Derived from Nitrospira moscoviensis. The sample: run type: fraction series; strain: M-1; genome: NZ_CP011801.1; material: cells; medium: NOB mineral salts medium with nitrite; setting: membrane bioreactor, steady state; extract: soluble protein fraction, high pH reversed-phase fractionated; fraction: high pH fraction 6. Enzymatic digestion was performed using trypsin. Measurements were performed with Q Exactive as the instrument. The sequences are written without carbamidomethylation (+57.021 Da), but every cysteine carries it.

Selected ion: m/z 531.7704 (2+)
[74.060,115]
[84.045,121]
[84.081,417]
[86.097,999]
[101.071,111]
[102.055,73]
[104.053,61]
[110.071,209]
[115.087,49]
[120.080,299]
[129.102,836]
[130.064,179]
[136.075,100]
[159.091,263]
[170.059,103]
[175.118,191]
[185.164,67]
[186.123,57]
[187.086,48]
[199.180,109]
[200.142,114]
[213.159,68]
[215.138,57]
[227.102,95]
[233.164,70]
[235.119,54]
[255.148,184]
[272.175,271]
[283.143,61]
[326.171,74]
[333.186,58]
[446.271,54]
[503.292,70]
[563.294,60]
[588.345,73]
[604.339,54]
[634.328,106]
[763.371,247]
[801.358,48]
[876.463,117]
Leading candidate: WLEAGVTMR, very high, 99%
Modifications: none | Chemical formula: C47H75N13O13S | Mass error: -6.2 ppm | Matched intensity: 41% | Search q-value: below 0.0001 | Protein match: Bifunctional protein GlmU (glmU, A0A0K2GFU2) | Protein positions: 274-282 | Precursor neutral mass: 1061.526 Da
Explained peaks:
- imm(T), 74.060
- imm(E-H2O), 84.045
- imm(L/I), 86.097
- imm(E), 102.055
- imm(M), 104.053
- imm(W), 159.091
- y1, 175.118
- a2, 272.175
- y5, 563.294
- y6, 634.328
- y7, 763.371
- y8, 876.463